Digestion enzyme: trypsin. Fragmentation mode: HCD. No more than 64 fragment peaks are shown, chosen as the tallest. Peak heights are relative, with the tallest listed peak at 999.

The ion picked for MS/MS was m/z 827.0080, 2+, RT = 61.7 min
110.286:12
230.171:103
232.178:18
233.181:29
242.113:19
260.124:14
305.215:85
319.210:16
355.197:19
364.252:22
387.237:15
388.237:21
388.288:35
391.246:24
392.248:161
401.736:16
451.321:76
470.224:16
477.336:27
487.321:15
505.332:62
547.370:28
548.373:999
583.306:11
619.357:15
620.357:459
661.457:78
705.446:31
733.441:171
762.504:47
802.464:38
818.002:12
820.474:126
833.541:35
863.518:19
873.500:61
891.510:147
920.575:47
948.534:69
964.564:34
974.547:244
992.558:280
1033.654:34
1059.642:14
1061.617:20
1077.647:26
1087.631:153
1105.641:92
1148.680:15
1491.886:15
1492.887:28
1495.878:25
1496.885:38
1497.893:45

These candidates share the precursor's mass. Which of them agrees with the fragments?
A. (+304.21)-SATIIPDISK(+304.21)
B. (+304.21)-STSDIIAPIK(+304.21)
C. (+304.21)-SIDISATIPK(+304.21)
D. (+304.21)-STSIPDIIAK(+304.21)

C - (+304.21)-SIDISATIPK(+304.21). The number of matched b and y ions is 3 for A, 4 for B, 16 for C and 2 for D.

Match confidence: very high
Annotation: 242.113: int. SAT-H2O | 260.124: int. SAT | 305.215: tag ion | 364.252: a1 | 392.248: b1 | 451.321: y1 | 477.336: a2 | 487.321: b2-H2O | 505.332: b2 | 548.373: y2 | 620.357: b3 | 661.457: y3 | 705.446: a4 | 733.441: b4 | 762.504: y4 | 802.464: b5-H2O | 818.002: prec-H2O^2+ | 820.474: b5 | 833.541: y5 | 863.518: a6 | 873.500: b6-H2O | 891.510: b6 | 920.575: y6 | 964.564: a7 | 974.547: b7-H2O | 992.558: b7 | 1033.654: y7 | 1077.647: a8 | 1087.631: b8-H2O | 1105.641: b8 | 1148.680: y8